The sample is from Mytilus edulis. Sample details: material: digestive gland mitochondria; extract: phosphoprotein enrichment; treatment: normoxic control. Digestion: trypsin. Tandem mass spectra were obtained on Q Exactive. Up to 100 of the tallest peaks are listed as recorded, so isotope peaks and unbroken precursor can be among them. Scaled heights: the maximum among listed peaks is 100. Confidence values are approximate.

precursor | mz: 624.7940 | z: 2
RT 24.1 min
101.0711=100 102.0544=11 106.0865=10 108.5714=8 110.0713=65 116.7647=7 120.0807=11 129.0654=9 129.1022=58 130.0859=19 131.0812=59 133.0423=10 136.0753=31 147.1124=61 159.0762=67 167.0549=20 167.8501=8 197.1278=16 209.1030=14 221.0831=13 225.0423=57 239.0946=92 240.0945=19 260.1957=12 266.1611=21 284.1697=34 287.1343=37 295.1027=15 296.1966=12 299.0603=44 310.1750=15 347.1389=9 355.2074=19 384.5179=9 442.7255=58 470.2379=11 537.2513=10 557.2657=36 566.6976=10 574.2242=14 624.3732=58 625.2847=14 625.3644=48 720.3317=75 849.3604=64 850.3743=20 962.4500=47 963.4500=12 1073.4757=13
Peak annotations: 101.0711 -> Q immonium | 102.0544 -> E immonium | 110.0713 -> H immonium | 129.1022 -> y1-H2O | 130.0859 -> y1-NH3 | 131.0812 -> a2 | 136.0753 -> Y immonium | 147.1124 -> y1 | 159.0762 -> b2 | 209.1030 -> int(AH) | 266.1611 -> y2-H2O | 284.1697 -> y2 | 287.1343 -> b3 | 355.2074 -> y3 | 470.2379 -> y4 | 537.2513 -> y9-NH3^2+ | 557.2657 -> y5 | 720.3317 -> y6 | 849.3604 -> y7 | 962.4500 -> y8 | 963.4500 -> y8 isotope | 1073.4757 -> y9-NH3
Call: SAQLEYSDAHK - 99%
Formula: C53H81N15O20
Matched intensity: 58%
Bonds covered: 9 of 10
Species: Mytilus edulis
Residues the ladder does not order: S1-A2